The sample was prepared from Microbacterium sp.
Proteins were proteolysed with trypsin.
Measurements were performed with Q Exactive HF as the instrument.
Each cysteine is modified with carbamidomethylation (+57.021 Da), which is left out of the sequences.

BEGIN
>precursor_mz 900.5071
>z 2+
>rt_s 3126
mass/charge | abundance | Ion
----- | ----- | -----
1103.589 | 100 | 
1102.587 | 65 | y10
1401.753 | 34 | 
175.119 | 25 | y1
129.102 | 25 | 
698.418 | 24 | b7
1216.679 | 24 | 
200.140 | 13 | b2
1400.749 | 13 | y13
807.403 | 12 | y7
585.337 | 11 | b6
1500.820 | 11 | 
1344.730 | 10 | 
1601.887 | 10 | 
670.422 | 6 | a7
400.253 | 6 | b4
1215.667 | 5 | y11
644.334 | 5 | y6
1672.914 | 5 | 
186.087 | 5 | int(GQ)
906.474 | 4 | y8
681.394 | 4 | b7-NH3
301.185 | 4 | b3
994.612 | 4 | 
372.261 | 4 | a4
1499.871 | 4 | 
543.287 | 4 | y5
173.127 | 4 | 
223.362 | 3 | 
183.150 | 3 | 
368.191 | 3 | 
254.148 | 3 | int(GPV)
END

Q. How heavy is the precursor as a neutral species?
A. Evaluating 2 × (m/z − 1.00728) gives 1799.000 Da.

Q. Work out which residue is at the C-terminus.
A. Arginine [R].

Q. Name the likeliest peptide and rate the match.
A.
- KATVGQLPVVYTGPVDR, probability 99%

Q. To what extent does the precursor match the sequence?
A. Calculated m/z 900.5043 implies an error of +3.1 ppm.

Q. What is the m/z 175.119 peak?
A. m/z: 175.119 | Ion: y1 | Description: the last residue (R), charge 1+